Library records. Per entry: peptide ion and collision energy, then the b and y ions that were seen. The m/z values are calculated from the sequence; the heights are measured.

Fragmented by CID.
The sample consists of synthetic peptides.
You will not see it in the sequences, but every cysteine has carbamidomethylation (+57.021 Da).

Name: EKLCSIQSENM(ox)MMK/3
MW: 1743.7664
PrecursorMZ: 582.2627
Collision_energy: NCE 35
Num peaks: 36
186.118 1 b3++
258.145 2 b2+
266.133 1 b4++
278.153 11 y2+
278.618 11 y4++
309.649 1 b5++
335.640 6 y5++
366.191 11 b6++
371.229 5 b3+
400.161 5 y6++
409.194 11 y3+
430.221 37 b7++
443.677 29 y7++
473.737 20 b8++
507.706 100 y8++
531.260 13 b4+
538.258 26 b9++
556.229 12 y4+
564.248 89 y9++
595.280 3 b10++
607.764 22 y10++
618.292 7 b5+
668.797 7 b11++
670.272 40 y5+
687.780 10 y11++
731.376 26 b6+
734.317 12 b12++
744.322 26 y12++
799.315 44 y6+
799.838 44 b13++
859.434 11 b7+
886.347 91 y7+
946.466 2 b8+
1014.405 21 y8+
1075.509 1 b9+
1189.552 1 b10+

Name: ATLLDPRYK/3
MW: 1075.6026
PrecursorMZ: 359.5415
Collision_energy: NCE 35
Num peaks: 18
147.113 1 y1+
173.092 4 b2+
233.642 1 y3++
282.169 100 y4++
286.176 1 b3+
310.176 1 y2+
339.682 1 y5++
384.224 1 b7++
396.224 4 y6++
399.260 1 b4+
452.766 27 y7++
465.756 1 b8++
466.277 1 y3+
503.290 4 y8++
514.287 26 b5+
563.330 1 y4+
678.357 1 y5+
791.441 1 y6+

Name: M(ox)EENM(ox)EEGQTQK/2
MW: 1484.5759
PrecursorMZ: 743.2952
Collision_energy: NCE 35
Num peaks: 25
275.171 6 y2+
277.085 16 b2+
376.219 51 y3+
406.128 27 b3+
410.196 1 y7++
483.713 2 y8++
504.278 11 y4+
520.171 14 b4+
540.735 3 y9++
561.299 100 y5+
605.256 6 y10++
667.206 23 b5+
669.778 10 y11++
690.342 61 y6+
796.249 18 b6+
819.384 52 y7+
925.291 39 b7+
966.420 39 y8+
982.313 8 b8+
1080.463 76 y9+
1110.371 30 b9+
1209.505 46 y10+
1211.419 14 b10+
1338.548 5 y11+
1339.478 18 b11+

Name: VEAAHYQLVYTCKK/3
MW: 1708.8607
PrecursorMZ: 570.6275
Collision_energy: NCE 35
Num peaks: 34
218.123 1 y3++
229.118 7 b2+
268.647 1 y4++
275.208 1 y2+
300.155 2 b3+
336.161 1 b6++
350.178 3 y5++
371.193 1 b4+
399.713 5 y6++
400.190 5 b7++
435.238 1 y3+
456.732 5 b8++
506.267 2 b9++
508.251 1 b5+
520.284 1 y8++
536.286 5 y4+
601.816 3 y9++
638.322 1 b11++
670.345 12 y10++
671.315 2 b6+
699.349 20 y5+
705.864 11 y11++
718.337 1 b12++
741.382 100 y12++
782.385 1 b13++
798.418 6 y6+
799.373 5 b7+
805.903 24 y13++
911.502 2 y7+
912.457 8 b8+
1011.526 3 b9+
1039.560 1 y8+
1174.589 1 b10+
1202.624 1 y9+

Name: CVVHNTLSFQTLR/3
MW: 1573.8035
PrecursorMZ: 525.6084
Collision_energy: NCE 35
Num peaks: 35
175.119 4 y1+
195.129 1 y3++
248.620 1 b4++
259.158 3 y4++
260.106 3 b2+
288.203 8 y2+
305.642 3 b5++
332.692 21 y5++
356.166 29 b6++
359.175 1 b3+
376.208 14 y6++
389.251 39 y3+
412.708 45 b7++
432.751 4 y7++
456.224 32 b8++
483.274 5 y8++
496.234 3 b4+
517.309 55 y4+
540.296 1 y9++
593.787 16 b10++
608.825 2 y10++
610.277 2 b5+
644.311 14 b11++
658.359 18 y11++
664.378 36 y5+
700.853 3 b12++
711.324 25 b6+
751.410 100 y6+
824.408 23 b7+
864.494 5 y7+
911.440 16 b8+
965.541 1 y8+
1058.509 1 b9+
1186.567 1 b10+
1287.615 1 b11+

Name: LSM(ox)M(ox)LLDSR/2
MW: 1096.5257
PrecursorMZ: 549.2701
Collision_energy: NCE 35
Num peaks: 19
175.119 12 y1+
201.123 6 b2+
262.151 100 y2+
302.177 1 y5++
348.159 5 b3+
375.694 1 y6++
377.178 94 y3+
449.212 73 y7++
490.262 49 y4+
492.728 56 y8++
495.194 11 b4+
603.346 23 y5+
608.278 55 b5+
721.362 28 b6+
750.381 31 y6+
836.389 56 b7+
897.417 13 y7+
923.421 5 b8+
984.449 9 y8+

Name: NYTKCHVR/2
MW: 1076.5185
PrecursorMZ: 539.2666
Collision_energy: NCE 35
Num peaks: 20
175.119 12 y1+
254.132 1 b4++
274.187 12 y2+
278.114 33 b2+
286.142 1 y4++
334.147 2 b5++
350.190 6 y5++
379.161 14 b3+
400.713 70 y6++
411.246 28 y3+
452.211 4 b7++
482.245 48 y7++
507.256 14 b4+
571.277 84 y4+
667.287 7 b5+
699.372 54 y5+
800.420 100 y6+
804.346 8 b6+
903.414 21 b7+
963.483 1 y7+

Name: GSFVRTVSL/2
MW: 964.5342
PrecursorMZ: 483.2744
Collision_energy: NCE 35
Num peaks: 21
145.061 1 b2+
219.134 56 y2+
274.153 8 b5++
288.179 1 y5++
292.129 4 b3+
318.202 2 y3+
324.677 1 b6++
337.713 1 y6++
374.211 6 b7++
391.198 7 b4+
411.248 37 y7++
417.727 21 b8++
419.250 5 y4+
454.764 2 y8++
547.299 8 b5+
575.351 21 y5+
648.346 5 b6+
674.420 15 y6+
747.415 100 b7+
821.488 6 y7+
834.447 21 b8+